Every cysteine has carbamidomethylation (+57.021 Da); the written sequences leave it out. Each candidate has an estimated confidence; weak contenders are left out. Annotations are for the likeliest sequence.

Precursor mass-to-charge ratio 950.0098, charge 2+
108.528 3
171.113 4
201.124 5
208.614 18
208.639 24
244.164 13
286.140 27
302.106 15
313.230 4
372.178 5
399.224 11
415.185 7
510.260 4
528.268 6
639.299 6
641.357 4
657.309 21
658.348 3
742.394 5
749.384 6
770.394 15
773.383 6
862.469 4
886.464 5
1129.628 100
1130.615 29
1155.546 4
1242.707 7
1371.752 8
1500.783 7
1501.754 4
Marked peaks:
171.113	b2
244.164	y2
286.140	b3
372.178	IEE internal
399.224	b4
510.260	b5-H2O
528.268	b5
639.299	b6-H2O
657.309	b6
742.394	y13-NH3++
749.384	y6
770.394	b7
862.469	y7
1129.628	y10
1242.707	y11
1371.752	y12
1500.783	y13
Proposed peptides: {"GLDIEELPAVINYDLPK": "confident"}
PTMs: none | Formula: C87H139N19O28 | Explained intensity: 66% | Backbone bonds with an ion: 9 of 16 | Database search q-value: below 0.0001 | Organism: Liquorilactobacillus hordei | Precursor neutral mass: 1898.005 Da | Residues the ladder does not order: G1-L2, P8-V10, N12-L15, P16-K17

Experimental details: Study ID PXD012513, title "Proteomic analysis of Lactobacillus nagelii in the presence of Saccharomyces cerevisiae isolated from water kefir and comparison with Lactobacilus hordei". Proteins were proteolysed with trypsin. Spectra were recorded on Q Exactive HF using HCD fragmentation.